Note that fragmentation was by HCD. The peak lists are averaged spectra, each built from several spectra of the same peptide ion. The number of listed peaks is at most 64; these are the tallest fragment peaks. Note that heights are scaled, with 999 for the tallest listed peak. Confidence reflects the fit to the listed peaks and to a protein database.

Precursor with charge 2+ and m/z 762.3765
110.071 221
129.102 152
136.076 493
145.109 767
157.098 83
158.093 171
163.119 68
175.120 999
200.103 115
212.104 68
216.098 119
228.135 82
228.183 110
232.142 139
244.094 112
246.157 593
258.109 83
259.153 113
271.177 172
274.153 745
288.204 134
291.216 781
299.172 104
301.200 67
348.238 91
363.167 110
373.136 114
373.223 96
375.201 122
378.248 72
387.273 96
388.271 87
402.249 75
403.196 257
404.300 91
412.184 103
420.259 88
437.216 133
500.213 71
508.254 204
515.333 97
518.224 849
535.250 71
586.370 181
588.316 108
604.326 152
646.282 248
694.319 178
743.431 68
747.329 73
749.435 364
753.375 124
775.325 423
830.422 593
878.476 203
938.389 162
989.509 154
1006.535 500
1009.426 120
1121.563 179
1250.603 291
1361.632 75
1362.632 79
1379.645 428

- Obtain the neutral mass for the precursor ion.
  By the relation M = (m/z − 1.00728) × 2, M is 1522.738 Da.

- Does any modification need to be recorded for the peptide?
  Yes, the following: an iTRAQ 4-plex tag on the N-terminus.

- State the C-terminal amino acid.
  R = arginine.

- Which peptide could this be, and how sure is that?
  1) [iTRAQ4plex]-EEDQEYAQVLR | 0.99

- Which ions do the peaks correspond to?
  136.076 [Imm-Y], 145.109 [intact tag], 158.093 [y1-NH3], 175.120 [y1], 200.103 [internal AQ], 216.098 [internal DQ-CO], 228.135 [internal QV], 244.094 [internal DQ], 246.157 [a1], 258.109 [internal QE], 271.177 [y2-NH3], 274.153 [b1], 288.204 [y2], 299.172 [internal AQV], 363.167 [internal YAQ], 373.136 [internal EDQ], 375.201 [a2], 387.273 [y3], 403.196 [b2], 500.213 [b3-H2O], 515.333 [y4], 518.224 [b3], 586.370 [y5], 646.282 [b4], 747.329 [a5], 749.435 [y6], 753.375 [p-H2O(2+)], 775.325 [b5], 878.476 [y7], 938.389 [b6], 989.509 [y8-NH3], 1006.535 [y8], 1009.426 [b7], 1121.563 [y9], 1250.603 [y10]

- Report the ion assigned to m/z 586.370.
  mz=586.370; ion=y5; description=the last 5 residues (AQVLR), charge 1+

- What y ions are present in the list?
  y1, y2, y3, y4, y5, y6, y7, y8, y9 and y10.

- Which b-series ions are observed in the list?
  b1, b2, b3, b4, b5, b6 and b7.